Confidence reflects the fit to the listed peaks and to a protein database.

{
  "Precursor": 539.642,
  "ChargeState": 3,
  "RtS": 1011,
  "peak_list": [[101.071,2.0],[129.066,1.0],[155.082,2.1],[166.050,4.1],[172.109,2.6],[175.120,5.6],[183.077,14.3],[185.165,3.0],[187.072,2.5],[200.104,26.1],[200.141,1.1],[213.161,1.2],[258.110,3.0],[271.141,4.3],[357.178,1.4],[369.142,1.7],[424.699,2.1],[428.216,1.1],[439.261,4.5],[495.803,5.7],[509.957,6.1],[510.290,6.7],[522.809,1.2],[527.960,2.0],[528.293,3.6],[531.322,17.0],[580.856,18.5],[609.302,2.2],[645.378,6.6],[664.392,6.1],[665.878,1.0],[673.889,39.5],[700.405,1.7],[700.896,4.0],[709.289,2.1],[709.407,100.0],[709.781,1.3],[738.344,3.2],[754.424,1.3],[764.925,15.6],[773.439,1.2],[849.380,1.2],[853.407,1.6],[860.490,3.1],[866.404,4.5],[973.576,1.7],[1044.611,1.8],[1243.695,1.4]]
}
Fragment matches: y1 +R (175.12); y6 (664.39); y8++ +GR (439.26); y9++ +L (495.80); y10++ +A (531.32); y11++ +V (580.86); y12++ +E (645.38); y13++ +G (673.89); y14++ +A (709.41); y15++ +Q (773.44); b2 +AQ (200.10); b3 +A (271.14); y8-NH3 (860.49); y9-NH3 (973.58); y10-NH3 (1044.61); y10-NH3++ (522.81); y14-H2O++ (700.41); y14-NH3++ (700.90); y15-NH3++ (764.93); b2-NH3 (183.08); b7-H2O (609.30); a2 (172.11); internal-AG (129.07); internal-GE (187.07); internal-AGE (258.11); internal-AGEV (357.18); Q immonium (101.07)
Putative IDs:
- AQAGEVALGRPHALAR [confident, 99%]
Calculated monoisotopic mass: 1615.8907 Da; Bonds covered: 10 of 15; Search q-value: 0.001

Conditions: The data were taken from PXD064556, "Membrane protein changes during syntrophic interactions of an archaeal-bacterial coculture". The study covers Nitratidesulfovibrio vulgaris str. Hildenborough and Methanococcus maripaludis S2. Recorded for this sample: material: whole cells; medium: CCMA medium, anaerobic, 37 °C; time: stationary phase. Proteolysis was carried out with trypsin. The instrument was Orbitrap Exploris 480, and the fragmentation method was HCD.